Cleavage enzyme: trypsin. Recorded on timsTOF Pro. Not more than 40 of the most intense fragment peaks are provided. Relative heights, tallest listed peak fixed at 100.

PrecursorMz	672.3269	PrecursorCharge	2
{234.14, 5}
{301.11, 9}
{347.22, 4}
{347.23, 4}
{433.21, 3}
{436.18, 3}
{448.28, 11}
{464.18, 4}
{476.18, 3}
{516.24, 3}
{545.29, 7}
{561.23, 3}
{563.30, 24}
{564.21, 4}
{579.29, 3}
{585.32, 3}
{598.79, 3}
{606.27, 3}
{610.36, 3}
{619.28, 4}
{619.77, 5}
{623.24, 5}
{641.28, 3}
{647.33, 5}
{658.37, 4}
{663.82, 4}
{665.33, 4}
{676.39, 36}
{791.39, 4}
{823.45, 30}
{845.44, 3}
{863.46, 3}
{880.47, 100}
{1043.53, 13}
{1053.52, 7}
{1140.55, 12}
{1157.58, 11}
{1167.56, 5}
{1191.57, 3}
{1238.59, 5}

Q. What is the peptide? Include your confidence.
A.
- DANYGFLDTLSK: 0.99

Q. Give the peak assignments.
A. 234.14: y2 | 301.11: b3 | 347.23: y3 | 433.21: internal GFLD | 436.18: a4 | 448.28: y4 | 464.18: b4 | 545.29: y5-H2O | 563.30: y5 | 579.29: y10++ | 658.37: y6-H2O | 663.82: precursor-NH3++ | 676.39: y6 | 823.45: y7 | 880.47: y8 | 1043.53: y9 | 1140.55: y10-NH3 | 1157.58: y10

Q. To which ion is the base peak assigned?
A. You are looking at y8 at m/z 880.47, which corresponds to the last 8 residues (GFLDTLSK), charge 1+.

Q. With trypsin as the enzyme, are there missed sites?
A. It has none.

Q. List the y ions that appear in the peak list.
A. y2, y3, y4, y5, y6, y7, y8, y9 and y10.

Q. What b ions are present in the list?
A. b3 and b4.